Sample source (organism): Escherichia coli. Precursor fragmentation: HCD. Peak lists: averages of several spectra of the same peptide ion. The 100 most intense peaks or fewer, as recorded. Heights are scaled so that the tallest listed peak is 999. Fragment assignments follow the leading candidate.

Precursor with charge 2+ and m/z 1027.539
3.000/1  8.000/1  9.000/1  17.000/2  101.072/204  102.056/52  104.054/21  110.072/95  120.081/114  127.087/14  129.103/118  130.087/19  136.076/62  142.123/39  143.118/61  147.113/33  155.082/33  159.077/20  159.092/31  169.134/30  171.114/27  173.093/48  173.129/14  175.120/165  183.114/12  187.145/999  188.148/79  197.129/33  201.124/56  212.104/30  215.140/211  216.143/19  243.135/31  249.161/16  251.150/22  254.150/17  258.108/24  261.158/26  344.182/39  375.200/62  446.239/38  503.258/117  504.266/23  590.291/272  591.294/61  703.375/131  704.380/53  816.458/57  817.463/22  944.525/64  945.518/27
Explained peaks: y1 175.120, y3 375.200, y4 446.239, y5 503.258, y6 590.291, y7 703.375, y8 816.458, y9 944.525, b2 215.140, b3 344.182, b2-H2O 197.129, a2 187.145, int. LS-CO 173.129, int. LS-H2O 183.114, int. LS 201.124, int. IE 243.135, int. LH 251.150, int. EAG 258.108, imm(Q) 101.072, imm(E) 102.056, imm(M) 104.054, imm(H) 110.072, a2 13C 188.148, b2 13C 216.143, y5 13C 504.266, y6 13C 591.294, y7 13C 704.380, y8 13C 817.463, y9 13C 945.518
Proposed sequence: TIEAGM[Oxidation]ILHQQLLSGAAER (98%)
PTMs: oxidation on M6; Calculated monoisotopic mass: 2053.0626 Da; Cleavages seen: 10 of 18; Order not shown by the fragments: T1-I2, A4-Q10, A17-E18